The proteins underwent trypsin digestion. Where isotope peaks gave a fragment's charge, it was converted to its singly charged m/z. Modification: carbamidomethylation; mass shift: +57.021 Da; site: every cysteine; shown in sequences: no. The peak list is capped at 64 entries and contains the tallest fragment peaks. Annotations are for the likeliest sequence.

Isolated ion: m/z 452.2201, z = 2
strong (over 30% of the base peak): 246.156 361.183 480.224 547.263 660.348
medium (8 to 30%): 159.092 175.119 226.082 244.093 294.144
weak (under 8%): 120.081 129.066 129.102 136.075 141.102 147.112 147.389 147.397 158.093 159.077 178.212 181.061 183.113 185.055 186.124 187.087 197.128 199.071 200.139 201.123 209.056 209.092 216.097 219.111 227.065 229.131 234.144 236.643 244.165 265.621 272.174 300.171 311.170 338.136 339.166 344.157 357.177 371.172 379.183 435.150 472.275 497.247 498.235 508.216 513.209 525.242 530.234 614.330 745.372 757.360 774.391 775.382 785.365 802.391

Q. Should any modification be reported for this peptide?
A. None to report.

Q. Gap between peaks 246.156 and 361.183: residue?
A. Measured gap 115.027 versus residue mass 115.027: a match to aspartate (D).

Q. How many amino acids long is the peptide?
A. Residues: 7.

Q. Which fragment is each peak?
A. 175.12 (y1), 246.16 (y2), 361.18 (y3), 547.26 (y4), 660.35 (y5), 774.39 (y6), 244.09 (b2), 357.18 (b3), 158.09 (y1-NH3), 229.13 (y2-NH3), 344.16 (y3-NH3), 530.23 (y4-NH3), 265.62 (y4-NH3++), 757.36 (y6-NH3), 379.18 (y6-NH3++), 226.08 (b2-H2O), 227.07 (b2-NH3), 339.17 (b3-H2O), 525.24 (b4-H2O), 216.10 (a2), 272.17 (internal LW-CO), 300.17 (internal LW), 159.09 (imm W)

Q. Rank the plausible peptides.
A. ENLWDAR
ID confidence: secure
Other candidates: none found